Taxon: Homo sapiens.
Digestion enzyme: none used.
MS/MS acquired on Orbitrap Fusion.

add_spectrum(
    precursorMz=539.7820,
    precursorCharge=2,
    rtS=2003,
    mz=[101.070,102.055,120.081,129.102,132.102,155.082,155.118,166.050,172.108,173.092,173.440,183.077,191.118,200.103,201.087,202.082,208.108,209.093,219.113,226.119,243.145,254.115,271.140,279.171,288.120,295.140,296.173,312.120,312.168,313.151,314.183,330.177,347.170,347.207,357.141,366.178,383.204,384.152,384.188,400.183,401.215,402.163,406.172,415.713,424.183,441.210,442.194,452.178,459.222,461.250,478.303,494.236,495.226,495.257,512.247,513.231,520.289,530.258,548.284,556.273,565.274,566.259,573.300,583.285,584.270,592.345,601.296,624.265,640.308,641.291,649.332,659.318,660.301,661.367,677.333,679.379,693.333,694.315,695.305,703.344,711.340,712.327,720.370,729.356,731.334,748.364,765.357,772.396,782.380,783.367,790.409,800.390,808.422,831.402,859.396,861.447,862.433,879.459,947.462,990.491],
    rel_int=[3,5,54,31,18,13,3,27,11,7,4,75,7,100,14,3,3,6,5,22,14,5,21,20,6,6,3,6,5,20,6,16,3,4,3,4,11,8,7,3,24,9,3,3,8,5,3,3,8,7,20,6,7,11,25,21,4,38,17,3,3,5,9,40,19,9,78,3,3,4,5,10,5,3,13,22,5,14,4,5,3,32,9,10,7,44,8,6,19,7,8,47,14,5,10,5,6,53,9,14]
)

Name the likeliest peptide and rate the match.
- AQAESNKAFL	almost certain, 99%

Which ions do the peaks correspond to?
132.10 (y1), 279.17 (y2), 478.30 (y4), 592.35 (y5), 679.38 (y6), 808.42 (y7), 879.46 (y8), 200.10 (b2), 271.14 (b3), 400.18 (b4), 729.36 (b7), 800.39 (b8), 947.46 (b9), 661.37 (y6-H2O), 790.41 (y7-H2O), 861.45 (y8-H2O), 862.43 (y8-NH3), 990.49 (y9-NH3), 495.26 (y9-H2O^2+), 183.08 (b2-NH3), 254.12 (b3-NH3), 711.34 (b7-H2O), 712.33 (b7-NH3), 782.38 (b8-H2O), 783.37 (b8-NH3), 172.11 (a2), 243.15 (a3), 772.40 (a8), 173.09 (int(AE-CO)), 191.12 (int(AF-CO)), 201.09 (int(AE)), 202.08 (int(SN)), 219.11 (int(AF)), 288.12 (int(AES)), 312.17 (int(SNK-H2O)), 314.18 (int(NKA)), 330.18 (int(SNK)), 347.21 (int(KAF)), 401.22 (int(SNKA)), 402.16 (int(AESN)), 459.22 (int(ESNK)), 461.25 (int(NKAF)), 101.07 (imm(Q)), 102.06 (imm(E)), 120.08 (imm(F))

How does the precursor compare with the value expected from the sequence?
The computed m/z is 539.7800; the error is therefore +3.7 ppm.

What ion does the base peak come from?
The annotation at m/z 200.103 is b2, which stands for the first 2 residues (AQ), charge 1+.

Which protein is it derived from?
Microtubule-actin cross-linking factor 1, isoforms 1/2/3/4/5 (MACF1, Q9UPN3), residues 4505 to 4514.

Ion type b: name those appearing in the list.
b2, b3, b4, b7, b8 and b9.